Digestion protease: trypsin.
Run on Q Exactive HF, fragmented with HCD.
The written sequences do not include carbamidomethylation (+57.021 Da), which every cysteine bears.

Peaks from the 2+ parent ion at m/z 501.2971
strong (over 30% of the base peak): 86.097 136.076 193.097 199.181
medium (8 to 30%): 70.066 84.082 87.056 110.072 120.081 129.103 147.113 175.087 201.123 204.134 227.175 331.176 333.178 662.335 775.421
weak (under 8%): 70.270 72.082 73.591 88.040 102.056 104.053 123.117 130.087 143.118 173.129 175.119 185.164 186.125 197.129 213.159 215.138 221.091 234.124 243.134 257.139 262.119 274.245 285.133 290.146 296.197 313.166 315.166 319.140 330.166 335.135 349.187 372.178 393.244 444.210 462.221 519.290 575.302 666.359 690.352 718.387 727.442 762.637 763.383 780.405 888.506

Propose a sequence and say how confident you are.
LIISIEEGK
How sure: 0.99

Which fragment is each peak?
84.082: imm(K-NH3) | 86.097: imm(L/I) | 102.056: imm(E) | 129.103: y1-H2O | 130.087: y1-NH3 | 147.113: y1 | 173.129: int(IS-CO) | 186.125: y2-H2O | 199.181: a2 | 201.123: int(IS) | 204.134: y2 | 215.138: int(IE-CO) | 227.175: b2 | 243.134: int(IE) | 315.166: y3-H2O | 330.166: int(SIE) | 333.178: y3 | 372.178: int(IEE) | 444.210: y4-H2O | 462.221: y4 | 575.302: y5 | 662.335: y6 | 775.421: y7 | 888.506: y8

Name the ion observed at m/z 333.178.
The ion y3 gives the peak at m/z 333.178; it corresponds to the last 3 residues (EGK), charge 1+.